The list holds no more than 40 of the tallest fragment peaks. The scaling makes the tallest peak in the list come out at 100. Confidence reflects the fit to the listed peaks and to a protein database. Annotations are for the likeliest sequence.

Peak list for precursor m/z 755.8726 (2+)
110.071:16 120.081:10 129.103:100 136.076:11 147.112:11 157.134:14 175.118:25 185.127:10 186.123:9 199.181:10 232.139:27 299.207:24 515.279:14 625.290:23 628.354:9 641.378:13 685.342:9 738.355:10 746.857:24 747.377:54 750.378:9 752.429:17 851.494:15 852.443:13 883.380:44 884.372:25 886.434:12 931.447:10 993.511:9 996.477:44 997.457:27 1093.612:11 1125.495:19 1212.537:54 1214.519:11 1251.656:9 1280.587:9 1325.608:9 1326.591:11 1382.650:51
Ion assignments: Y immonium at 136.076; y1 at 175.118; b2 at 186.123; y2 at 232.139; b3 at 299.207; b5 at 515.279; y5 at 625.290; b6 at 628.354; precursor-H2O 2+ at 746.857; y7 at 883.380; b8 at 886.434; y8 at 996.477; y9 at 1125.495; y10 at 1212.537; y11 at 1325.608; y12 at 1382.650
Top candidate: KGISELEEYTEGR (0.90)
Modified residues: none
Chemical formula: C64H103N17O25
Calculated mass: 1509.7311 Da
Matched intensity: 48%
Source protein: DNA polymerase I (polA, A0A1M6FAG6)
Precursor neutral mass: 1509.731 Da
Order not fixed by the main ion series: Y9-E11

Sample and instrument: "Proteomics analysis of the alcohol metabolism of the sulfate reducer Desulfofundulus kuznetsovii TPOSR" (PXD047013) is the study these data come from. The biological source of the sample is Desulfofundulus sp. TPOSR. Conditions of this sample: strain: TPOSR (DSM 110707); genome: GCF_011393055.1; material: cells; treatment: lactate (20 mM) as electron donor; time: mid-exponential phase. The proteins had been digested by trypsin. How were the spectra acquired? On Orbitrap Exploris 480, using HCD.